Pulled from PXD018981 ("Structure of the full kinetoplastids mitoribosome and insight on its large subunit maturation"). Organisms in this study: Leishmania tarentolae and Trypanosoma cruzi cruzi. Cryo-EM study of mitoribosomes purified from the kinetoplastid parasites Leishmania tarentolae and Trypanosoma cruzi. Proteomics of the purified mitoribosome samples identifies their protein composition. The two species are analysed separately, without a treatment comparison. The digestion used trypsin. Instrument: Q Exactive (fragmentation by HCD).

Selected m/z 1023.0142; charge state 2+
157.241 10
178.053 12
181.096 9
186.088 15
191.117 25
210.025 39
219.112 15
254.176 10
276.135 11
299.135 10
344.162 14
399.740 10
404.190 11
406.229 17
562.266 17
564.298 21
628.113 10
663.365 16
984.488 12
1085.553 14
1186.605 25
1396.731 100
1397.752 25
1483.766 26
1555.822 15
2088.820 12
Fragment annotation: 1396.731 (y14), 1483.766 (y15), 1186.605 (y12), 191.117 (a2), 564.298 (y6), 406.229 (y4), 562.266 (b6), 663.365 (y7), 219.112 (b2), 186.088 (QG internal), 1085.553 (y11), 984.488 (y10), 404.190 (b4), 276.135 (FQ internal)
Candidates:
- AFQGSASPLTTSSFVSATASK: 0.98
Modifications: none
Precursor mass error: +1.2 ppm
Explained intensity: 65%
Backbone bonds with an ion: 10 of 20
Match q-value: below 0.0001
Order taken from the database: A1-F2, Q3-G4, S5-A6, P8-L9, S12-F14, S16-A17, T18-K21